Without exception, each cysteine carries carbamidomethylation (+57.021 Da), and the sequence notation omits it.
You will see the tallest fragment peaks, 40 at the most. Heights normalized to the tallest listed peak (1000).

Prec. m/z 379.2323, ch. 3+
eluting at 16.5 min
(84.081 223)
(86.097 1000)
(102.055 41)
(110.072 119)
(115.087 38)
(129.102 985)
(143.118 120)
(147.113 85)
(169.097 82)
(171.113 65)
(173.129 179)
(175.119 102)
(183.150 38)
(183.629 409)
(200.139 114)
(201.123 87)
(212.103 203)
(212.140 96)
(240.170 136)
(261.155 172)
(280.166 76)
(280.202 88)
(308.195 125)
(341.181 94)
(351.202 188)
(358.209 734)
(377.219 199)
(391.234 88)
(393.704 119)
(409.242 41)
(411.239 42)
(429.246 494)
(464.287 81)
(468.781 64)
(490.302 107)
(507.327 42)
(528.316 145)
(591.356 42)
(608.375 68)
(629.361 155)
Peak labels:
L/I immonium: 86.097
y1-H2O: 129.102
y3: 358.209
y4: 429.246
K-NH3 immonium: 84.081
internal PN: 212.103
b4-NH3: 377.219
internal TV-CO: 173.129
y2: 261.155
y6: 629.361
y5: 528.316
internal PPI: 308.195
internal VA-CO: 143.118
b2: 200.139
b5-NH3: 490.302
y3-NH3: 341.181
internal TV: 201.123
y1: 147.113
internal AP: 169.097
b3-NH3: 280.166
b6: 608.375
internal VA: 171.113
y9++: 468.781
b6-NH3: 591.356
b5: 507.327
internal PPIT: 409.242
Best candidate: AKPPITVAPNK
Conf.: very strong
Formula: C52H90N14O14
Theoretical neutral mass: 1134.6761 Da
Matched intensity: 78%
From protein: M16 family peptidase (CCNA_02661, A0A0H3CB39)
Residues: 715-725
Taxon: Caulobacter vibrioides

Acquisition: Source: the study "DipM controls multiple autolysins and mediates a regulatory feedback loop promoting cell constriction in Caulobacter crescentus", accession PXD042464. Source organism: Caulobacter vibrioides. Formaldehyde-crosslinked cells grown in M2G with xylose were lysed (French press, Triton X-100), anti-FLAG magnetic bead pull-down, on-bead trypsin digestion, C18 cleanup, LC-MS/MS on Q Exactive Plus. Recorded for this sample: strain: NA1000 derivative; material: cells; extract: anti-FLAG co-immunoprecipitation after formaldehyde crosslinking. The peptides result from digestion with trypsin. Instrument: Q Exactive Plus, HCD.